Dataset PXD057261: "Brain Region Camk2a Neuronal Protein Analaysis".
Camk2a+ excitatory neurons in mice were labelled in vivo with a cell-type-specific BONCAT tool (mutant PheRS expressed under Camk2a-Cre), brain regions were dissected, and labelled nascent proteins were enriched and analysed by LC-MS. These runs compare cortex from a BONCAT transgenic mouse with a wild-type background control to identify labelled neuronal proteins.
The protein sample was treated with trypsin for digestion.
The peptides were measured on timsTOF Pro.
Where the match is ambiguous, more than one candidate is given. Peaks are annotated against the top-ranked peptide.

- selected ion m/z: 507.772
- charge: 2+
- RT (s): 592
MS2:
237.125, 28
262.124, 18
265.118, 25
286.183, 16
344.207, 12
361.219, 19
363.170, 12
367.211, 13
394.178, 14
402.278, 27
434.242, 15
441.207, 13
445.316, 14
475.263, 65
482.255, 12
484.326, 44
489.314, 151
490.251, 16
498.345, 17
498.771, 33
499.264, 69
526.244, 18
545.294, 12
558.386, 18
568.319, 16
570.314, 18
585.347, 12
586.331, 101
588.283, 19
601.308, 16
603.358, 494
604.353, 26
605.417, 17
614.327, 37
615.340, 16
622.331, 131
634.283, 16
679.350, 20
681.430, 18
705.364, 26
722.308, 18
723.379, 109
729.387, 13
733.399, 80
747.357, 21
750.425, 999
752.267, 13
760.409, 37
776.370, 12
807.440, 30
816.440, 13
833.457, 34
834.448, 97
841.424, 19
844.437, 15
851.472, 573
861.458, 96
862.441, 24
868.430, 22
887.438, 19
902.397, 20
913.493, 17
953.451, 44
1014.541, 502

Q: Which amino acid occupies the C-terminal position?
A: K (lysine).

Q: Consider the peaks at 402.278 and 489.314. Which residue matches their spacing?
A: The residue mass of serine (S) is 87.032, which matches the gap of 87.036.

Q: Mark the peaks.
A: 402.278 (y3), 489.314 (y4), 603.358 (y5), 750.425 (y6), 851.472 (y7), 265.118 (b2), 868.430 (b7), 585.347 (y5-H2O), 586.331 (y5-NH3), 733.399 (y6-NH3), 833.457 (y7-H2O), 834.448 (y7-NH3), 394.178 (b3-H2O), 237.125 (a2), 498.771 (prec-H2O^2), 1014.541 (prec)

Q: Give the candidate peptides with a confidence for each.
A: YTFNSVRK
How sure: secure
Not ruled out: none close